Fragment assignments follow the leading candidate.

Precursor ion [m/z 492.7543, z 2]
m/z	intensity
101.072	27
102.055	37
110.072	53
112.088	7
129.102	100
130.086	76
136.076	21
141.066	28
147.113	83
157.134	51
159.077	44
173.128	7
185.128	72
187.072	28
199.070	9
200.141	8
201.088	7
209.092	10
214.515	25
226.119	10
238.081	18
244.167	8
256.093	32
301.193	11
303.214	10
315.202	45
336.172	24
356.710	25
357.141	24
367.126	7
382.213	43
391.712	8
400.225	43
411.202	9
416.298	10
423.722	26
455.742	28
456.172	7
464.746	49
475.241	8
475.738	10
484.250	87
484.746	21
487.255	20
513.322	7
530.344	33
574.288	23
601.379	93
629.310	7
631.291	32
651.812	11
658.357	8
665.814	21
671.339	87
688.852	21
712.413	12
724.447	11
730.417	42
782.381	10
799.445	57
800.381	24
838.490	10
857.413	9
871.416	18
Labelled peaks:
129.102	y1-H2O
671.339	y7
147.113	y1
130.086	y1-NH3
185.128	b2
157.134	a2
315.202	y3
102.055	imm(E)
800.381	y8
357.141	internal PSGD
336.172	y7++
574.288	y6
487.255	y5
871.416	y9
782.381	y8-H2O
200.141	y2-H2O
Peptide call: LAEPSGDPAK, probability 0.99
Formula: C42H69N11O16
Calculated monoisotopic mass: 983.4924 Da
Precursor error: +1.7 ppm
Share of listed intensity explained: 39%
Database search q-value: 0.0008
Protein match: 14 kDa phosphohistidine phosphatase (Phpt1, Q9DAK9)
Peptide ends: one end was not made by the enzyme
Residues whose order the peaks leave open: G6-D7, P8-A9

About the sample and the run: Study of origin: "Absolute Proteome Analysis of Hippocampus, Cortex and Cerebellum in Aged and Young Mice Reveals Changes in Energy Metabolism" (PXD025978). The biological material was derived from Mus musculus. Cleaved with trypsin. Instrument: Q Exactive HF (fragmentation by HCD).